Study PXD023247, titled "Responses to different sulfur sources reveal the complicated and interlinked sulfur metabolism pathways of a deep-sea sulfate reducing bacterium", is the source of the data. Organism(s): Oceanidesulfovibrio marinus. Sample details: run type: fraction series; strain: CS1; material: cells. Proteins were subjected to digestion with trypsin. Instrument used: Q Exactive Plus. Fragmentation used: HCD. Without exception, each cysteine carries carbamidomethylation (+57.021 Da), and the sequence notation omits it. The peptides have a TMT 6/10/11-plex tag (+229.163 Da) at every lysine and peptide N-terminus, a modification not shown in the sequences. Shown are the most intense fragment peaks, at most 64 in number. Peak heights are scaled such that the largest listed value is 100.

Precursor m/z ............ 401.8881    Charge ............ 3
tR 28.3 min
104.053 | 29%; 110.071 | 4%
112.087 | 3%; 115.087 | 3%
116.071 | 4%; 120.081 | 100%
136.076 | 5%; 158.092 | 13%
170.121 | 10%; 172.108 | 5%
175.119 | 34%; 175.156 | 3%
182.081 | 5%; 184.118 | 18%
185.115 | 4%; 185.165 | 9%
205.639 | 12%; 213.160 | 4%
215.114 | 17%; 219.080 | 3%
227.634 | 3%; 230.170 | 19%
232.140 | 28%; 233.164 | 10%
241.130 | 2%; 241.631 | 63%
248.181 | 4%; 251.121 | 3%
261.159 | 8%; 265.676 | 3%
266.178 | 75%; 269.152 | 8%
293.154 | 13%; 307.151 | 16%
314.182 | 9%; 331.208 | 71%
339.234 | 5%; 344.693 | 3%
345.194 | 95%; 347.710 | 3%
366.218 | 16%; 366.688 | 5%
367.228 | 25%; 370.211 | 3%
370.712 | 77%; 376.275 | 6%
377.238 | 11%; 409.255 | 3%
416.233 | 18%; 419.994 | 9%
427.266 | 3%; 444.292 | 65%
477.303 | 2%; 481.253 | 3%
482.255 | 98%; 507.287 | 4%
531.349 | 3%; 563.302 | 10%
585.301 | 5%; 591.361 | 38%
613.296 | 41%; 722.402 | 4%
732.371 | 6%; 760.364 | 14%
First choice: HDMFLVGR
Assignment confidence: confident
Mods: only the fixed ones
Elemental formula: C51[13C]4H87N14[15N]O13S
Theoretical neutral mass: 1202.6433 Da
Precursor mass error: -0.7 ppm
Explained intensity: 64%
Bonds covered: 7 of 7
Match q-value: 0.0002
Identified fragments:
m/z 120.08: immonium F
m/z 482.26: b2
m/z 331.21: y3
m/z 444.29: y4
m/z 241.63: b2(2+)
m/z 613.30: b3
m/z 591.36: y5
m/z 175.12: y1
m/z 104.05: immonium M
m/z 232.14: y2
m/z 367.23: b1
m/z 230.17: tag ion
m/z 184.12: b1(2+)
m/z 215.11: y2-NH3
m/z 307.15: b3(2+)
m/z 760.36: b4
m/z 158.09: y1-NH3
m/z 233.16: internal FL-CO
m/z 185.17: internal LV-CO
m/z 314.18: y3-NH3
m/z 261.16: internal FL
m/z 732.37: a4
m/z 585.30: a3
m/z 339.23: a1
m/z 110.07: immonium H
m/z 722.40: y6
m/z 213.16: internal LV
m/z 112.09: immonium R-NH3
m/z 427.27: y4-NH3